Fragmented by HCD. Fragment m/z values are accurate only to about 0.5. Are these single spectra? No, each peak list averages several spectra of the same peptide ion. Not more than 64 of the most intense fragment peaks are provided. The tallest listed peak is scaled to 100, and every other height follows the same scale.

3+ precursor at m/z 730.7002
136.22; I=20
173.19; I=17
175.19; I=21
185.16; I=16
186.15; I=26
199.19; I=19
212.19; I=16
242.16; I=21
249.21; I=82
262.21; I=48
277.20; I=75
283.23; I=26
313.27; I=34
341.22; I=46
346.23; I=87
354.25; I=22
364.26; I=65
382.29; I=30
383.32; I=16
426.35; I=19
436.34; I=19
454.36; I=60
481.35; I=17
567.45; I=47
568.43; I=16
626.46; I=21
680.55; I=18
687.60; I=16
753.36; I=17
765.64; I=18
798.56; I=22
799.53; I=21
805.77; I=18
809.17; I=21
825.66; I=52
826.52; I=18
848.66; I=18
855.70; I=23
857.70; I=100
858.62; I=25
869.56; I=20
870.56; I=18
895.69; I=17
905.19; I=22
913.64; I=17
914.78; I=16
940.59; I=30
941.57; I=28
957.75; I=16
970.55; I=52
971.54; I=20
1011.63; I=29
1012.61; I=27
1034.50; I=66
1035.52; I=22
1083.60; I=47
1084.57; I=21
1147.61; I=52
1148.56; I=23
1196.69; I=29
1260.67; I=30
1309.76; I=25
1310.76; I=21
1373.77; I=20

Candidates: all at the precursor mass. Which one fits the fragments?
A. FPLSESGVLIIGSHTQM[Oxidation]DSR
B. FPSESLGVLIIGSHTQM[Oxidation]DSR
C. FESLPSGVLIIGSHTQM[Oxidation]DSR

The answer is C. Matches (b and y ions) = 10 for A, 9 for B and 15 for C.

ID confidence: confident, 99%
Fragment assignments: y1 175.19, y2 262.21, y6 753.36, y9 1034.50, y10 1147.61, y11 1260.67, y12 1373.77, y12++ 687.60, y14++ 765.64, y15++ 809.17, y16++ 857.70, y18++ 957.75, b2 277.20, b3 364.26, y16-H2O++ 848.66, y17-H2O++ 905.19, b3-H2O 346.23, a2 249.21, y9 iso1 1035.52, y10 iso1 1148.56